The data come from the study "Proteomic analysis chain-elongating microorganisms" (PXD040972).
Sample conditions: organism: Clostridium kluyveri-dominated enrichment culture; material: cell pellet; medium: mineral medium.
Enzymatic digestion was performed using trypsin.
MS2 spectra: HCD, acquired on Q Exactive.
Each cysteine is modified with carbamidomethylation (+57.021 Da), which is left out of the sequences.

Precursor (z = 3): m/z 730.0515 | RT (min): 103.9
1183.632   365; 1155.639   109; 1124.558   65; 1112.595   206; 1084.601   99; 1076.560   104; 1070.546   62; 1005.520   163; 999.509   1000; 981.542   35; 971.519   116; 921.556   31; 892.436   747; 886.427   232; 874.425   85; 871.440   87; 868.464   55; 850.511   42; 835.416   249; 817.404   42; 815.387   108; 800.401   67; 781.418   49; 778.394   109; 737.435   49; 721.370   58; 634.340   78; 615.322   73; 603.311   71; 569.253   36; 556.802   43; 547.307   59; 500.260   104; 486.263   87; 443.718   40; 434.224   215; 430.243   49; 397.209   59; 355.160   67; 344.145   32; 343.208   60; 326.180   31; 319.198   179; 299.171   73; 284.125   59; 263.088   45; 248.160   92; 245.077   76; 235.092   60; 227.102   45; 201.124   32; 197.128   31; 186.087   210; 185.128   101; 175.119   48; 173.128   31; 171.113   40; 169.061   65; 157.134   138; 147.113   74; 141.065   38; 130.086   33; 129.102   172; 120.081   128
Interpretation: MMALRPDALIALGGGSSIDATK [99%]
Mods: none | Theoretical neutral mass: 2187.1392 Da | Intensity explained: 79% | Backbone bonds with an ion: 17 of 21 | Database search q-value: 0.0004 | Neutral mass: 2187.133 Da | Stretches of unproven order: A3-R5, P6-D7
What each peak is: {"129.102": "y1-H2O+", "130.086": "y1-NH3+", "147.113": "y1+", "157.134": "int. AL-CO", "171.113": "int. LG", "173.128": "int. SI-CO", "185.128": "int. AL", "201.124": "int. SI", "235.092": "a2+", "245.077": "b2-H2O+", "248.160": "y2+", "263.088": "b2+", "284.125": "int. PDA", "299.171": "int. ALGG", "319.198": "y3+", "397.209": "int. PDAL", "434.224": "y4+", "443.718": "b8++", "500.260": "b9++", "547.307": "y5+", "556.802": "b10++", "603.311": "b5+", "634.340": "y6+", "721.370": "y7+", "778.394": "y8+", "815.387": "b7+", "817.404": "y9-H2O+", "835.416": "y9+", "874.425": "y10-H2O+", "886.427": "b8+", "892.436": "y10+", "971.519": "a9+", "999.509": "b9+", "1005.520": "y11+", "1076.560": "y12+", "1084.601": "a10+", "1112.595": "b10+", "1155.639": "a11+", "1183.632": "b11+"}